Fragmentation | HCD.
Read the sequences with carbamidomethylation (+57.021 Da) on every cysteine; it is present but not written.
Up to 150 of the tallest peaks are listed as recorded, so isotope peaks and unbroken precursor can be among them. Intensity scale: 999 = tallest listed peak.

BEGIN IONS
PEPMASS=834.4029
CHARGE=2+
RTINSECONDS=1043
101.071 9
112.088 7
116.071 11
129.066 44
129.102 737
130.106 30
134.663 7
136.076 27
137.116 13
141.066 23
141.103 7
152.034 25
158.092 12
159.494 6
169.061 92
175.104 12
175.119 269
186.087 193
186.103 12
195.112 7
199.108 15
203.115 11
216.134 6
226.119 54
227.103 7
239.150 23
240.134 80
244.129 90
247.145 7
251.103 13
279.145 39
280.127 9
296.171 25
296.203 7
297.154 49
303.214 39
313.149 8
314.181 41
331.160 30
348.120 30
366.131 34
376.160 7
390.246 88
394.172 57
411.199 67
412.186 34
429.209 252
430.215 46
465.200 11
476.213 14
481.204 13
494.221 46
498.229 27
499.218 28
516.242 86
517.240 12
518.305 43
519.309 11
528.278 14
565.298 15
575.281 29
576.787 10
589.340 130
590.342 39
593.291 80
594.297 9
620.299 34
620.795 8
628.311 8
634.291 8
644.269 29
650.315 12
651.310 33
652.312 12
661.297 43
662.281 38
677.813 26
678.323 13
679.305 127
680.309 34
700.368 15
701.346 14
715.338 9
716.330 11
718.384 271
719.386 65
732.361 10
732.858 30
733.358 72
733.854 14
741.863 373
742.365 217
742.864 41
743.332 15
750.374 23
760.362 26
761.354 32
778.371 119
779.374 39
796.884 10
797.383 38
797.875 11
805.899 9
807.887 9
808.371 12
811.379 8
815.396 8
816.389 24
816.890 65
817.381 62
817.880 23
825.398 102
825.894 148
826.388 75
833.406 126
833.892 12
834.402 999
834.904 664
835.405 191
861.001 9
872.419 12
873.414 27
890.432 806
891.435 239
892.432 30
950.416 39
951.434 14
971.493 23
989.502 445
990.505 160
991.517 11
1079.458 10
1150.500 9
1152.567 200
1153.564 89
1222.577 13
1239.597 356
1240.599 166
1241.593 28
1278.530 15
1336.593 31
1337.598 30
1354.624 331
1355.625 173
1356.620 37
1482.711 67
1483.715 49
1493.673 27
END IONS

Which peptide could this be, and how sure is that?
GQKDSYVGDEAQSKR
Est. probability: 99%
Other contenders: none found

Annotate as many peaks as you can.
- 101.07: imm Q
- 112.09: imm R-NH3
- 136.08: imm Y
- 158.09: a2
- 169.06: b2-NH3
- 175.12: y1
- 186.09: b2
- 216.13: internal-SK
- 244.13: internal-KD
- 251.10: internal-SY
- 296.17: b3-H2O
- 297.15: b3-NH3
- 303.21: y2
- 313.15: internal-KDS-H2O
- 314.18: b3
- 331.16: internal-KDS
- 348.12: internal-DSY-H2O
- 366.13: internal-DSY
- 390.25: y3
- 411.20: b4-H2O
- 412.19: b4-NH3
- 429.21: b4
- 430.22: b4 isotope
- 465.20: internal-DSYV
- 494.22: internal-KDSY
- 498.23: b5-H2O
- 499.22: b5-NH3
- 516.24: b5
- 517.24: b5 isotope
- 518.31: y4
- 519.31: y4 isotope
- 576.79: y10++
- 589.34: y5
- 590.34: y5 isotope
- 620.30: y11++
- 620.80: y11++ isotope
- 651.31: a6
- 652.31: a6 isotope
- 661.30: b6-H2O
- 662.28: b6-NH3
- 677.81: y12++
- 679.31: b6
- 680.31: b6 isotope
- 700.37: y6-H2O
- 718.38: y6
- 719.39: y6 isotope
- 732.86: y13-H2O++
- 741.86: y13++
- 742.37: y13++ isotope
- 742.86: y13++ 2nd isotope
- 750.37: a7
- 760.36: b7-H2O
- 778.37: b7
- 779.37: b7 isotope
- 796.88: y14-H2O++
- 797.38: y14-NH3++
- 805.90: y14++
- 815.40: y7-H2O
- 816.39: y7-NH3
- 817.38: b8-H2O
- 825.40: precursor-H2O++
- 825.89: precursor-NH3++
- 834.40: precursor++
- 834.90: precursor++ isotope
- 835.41: precursor++ 2nd isotope
- 872.42: y8-H2O
- 873.41: y8-NH3
- 890.43: y8
- 891.44: y8 isotope
- 892.43: y8 2nd isotope
- 950.42: b9
- 971.49: y9-H2O
- 989.50: y9
- 990.51: y9 isotope
- 991.52: y9 2nd isotope
- 1079.46: b10
- 1150.50: b11
- 1152.57: y10
- 1153.56: y10 isotope
- 1222.58: y11-NH3
- 1239.60: y11
- 1240.60: y11 isotope
- 1241.59: y11 2nd isotope
- 1354.62: y12
- 1355.63: y12 isotope
- 1356.62: y12 2nd isotope
- 1482.71: y13
- 1483.72: y13 isotope

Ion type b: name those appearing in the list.
b2, b3, b4, b5, b6, b7, b9, b10 and b11.

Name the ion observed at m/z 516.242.
m/z 516.242 represents b5, namely the first 5 residues (GQKDS), charge 1+.

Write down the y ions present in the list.
y1, y2, y3, y4, y5, y6, y8, y9, y10, y11, y12, y13 and y14.

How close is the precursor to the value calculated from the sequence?
Taking 834.4028 as the calculated m/z, the error equals +0.1 ppm.